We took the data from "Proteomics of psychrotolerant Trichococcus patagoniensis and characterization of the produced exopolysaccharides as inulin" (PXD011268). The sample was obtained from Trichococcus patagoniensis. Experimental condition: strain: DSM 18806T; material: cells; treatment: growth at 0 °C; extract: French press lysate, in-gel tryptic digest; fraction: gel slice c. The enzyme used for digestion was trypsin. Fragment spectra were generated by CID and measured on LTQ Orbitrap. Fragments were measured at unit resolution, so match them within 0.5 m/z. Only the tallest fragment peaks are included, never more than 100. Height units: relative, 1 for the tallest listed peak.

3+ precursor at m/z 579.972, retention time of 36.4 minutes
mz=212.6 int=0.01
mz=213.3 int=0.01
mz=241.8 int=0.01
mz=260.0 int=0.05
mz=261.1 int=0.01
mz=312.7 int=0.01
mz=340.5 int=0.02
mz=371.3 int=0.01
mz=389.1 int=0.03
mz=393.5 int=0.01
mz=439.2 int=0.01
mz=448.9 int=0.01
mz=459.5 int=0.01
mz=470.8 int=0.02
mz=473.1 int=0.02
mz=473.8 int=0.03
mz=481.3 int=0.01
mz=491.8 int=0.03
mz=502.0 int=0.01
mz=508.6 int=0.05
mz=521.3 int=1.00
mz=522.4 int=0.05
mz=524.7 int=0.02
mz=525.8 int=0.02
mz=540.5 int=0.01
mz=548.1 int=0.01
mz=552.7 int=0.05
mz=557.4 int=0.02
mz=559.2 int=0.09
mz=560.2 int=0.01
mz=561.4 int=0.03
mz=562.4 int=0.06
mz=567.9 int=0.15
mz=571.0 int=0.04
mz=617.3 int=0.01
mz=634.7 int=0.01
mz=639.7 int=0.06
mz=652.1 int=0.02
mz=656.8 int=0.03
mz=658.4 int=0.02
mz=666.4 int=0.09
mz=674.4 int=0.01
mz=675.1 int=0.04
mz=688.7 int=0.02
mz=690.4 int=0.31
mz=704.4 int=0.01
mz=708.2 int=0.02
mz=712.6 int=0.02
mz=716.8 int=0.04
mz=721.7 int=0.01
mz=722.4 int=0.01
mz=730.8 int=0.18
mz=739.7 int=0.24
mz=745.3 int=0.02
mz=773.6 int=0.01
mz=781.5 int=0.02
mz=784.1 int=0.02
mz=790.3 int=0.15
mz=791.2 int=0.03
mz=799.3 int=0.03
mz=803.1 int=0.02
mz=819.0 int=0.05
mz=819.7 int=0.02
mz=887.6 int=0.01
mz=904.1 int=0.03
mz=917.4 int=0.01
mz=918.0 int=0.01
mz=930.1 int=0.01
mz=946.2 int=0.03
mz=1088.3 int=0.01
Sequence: TGTVTM(ox)DVTKAIDEIK
Confidence in the match: near certain
Modified residues: oxidation on M6 | Monoisotopic mass: 1736.8866 Da | Share of listed intensity explained: 59% | Bonds covered: 6 of 15 | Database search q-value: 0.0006 | Source protein: Large ribosomal subunit protein uL1 (rplA, A0A2T5IJB3) | Protein's organism: Trichococcus patagoniensis
Identified fragments: 389.1 (y3), 639.7 (y11++), 690.4 (y12++), 790.3 (y14++), 819.0 (y15++), 561.4 (b11++), 521.3 (y14-H2O+++), 666.4 (b13-H2O++), 730.8 (b14-H2O++ or y13-H2O++), 739.7 (b14++ or y13++)